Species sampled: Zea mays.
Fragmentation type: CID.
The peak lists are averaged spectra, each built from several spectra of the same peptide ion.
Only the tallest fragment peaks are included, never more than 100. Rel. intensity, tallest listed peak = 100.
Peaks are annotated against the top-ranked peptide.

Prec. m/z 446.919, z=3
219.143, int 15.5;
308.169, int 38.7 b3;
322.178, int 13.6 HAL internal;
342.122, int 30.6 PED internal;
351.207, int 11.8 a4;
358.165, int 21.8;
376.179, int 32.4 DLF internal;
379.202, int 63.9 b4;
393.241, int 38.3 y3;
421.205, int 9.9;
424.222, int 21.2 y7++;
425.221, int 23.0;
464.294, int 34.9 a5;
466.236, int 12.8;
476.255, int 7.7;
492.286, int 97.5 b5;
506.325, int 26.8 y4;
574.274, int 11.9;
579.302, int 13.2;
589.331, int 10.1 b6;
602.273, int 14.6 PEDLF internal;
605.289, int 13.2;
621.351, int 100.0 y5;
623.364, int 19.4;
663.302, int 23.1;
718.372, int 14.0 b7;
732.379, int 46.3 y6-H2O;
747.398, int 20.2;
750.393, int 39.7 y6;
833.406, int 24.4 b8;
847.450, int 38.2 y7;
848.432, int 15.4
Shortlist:
- VAHALPEDLFVK (99%)
Modifications: none
Elemental formula: C63H99N15O17
Calculated mass: 1337.7343 Da
Backbone bonds with an ion: 7 of 11
Order taken from the database: V1-H3, F10-K12